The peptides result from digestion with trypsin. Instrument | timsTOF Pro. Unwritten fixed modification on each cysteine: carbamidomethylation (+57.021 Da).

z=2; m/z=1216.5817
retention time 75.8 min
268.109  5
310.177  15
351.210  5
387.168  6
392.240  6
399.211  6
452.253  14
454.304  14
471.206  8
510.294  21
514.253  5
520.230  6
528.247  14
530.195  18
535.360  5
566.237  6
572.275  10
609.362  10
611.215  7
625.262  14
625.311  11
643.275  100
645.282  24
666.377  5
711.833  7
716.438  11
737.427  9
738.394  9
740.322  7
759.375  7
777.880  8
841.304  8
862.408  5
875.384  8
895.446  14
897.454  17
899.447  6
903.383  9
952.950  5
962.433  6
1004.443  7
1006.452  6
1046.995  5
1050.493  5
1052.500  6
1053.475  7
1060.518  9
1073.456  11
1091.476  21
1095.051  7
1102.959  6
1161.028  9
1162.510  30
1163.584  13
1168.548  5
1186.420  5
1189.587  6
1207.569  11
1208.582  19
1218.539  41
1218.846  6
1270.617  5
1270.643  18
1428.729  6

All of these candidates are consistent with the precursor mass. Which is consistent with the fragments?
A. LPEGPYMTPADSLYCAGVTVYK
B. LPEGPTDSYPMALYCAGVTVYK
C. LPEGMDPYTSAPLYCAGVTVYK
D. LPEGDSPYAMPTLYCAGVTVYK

C fits best. Matched b and y ions by option: 8 for A, 8 for B, 19 for C and 8 for D.

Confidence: 0.95
Peaks accounted for: 310.18 [y2+] | 510.29 [y4+] | 528.25 [b5+] | 530.20 [PEGMD internal] | 609.36 [y5+] | 625.26 [b6-H2O+] | 643.28 [b6+] | 666.38 [y6+] | 737.43 [y7+] | 740.32 [b7+] | 895.45 [y16++] | 897.45 [y8+] | 903.38 [b8+] | 952.95 [y17++] | 1004.44 [b9+] | 1047.00 [y19++] | 1060.52 [y9+] | 1073.46 [b10-H2O+] | 1091.48 [b10+] | 1162.51 [b11+] | 1207.57 [p-H2O++] | 1270.64 [y11+] | 1428.73 [y13+]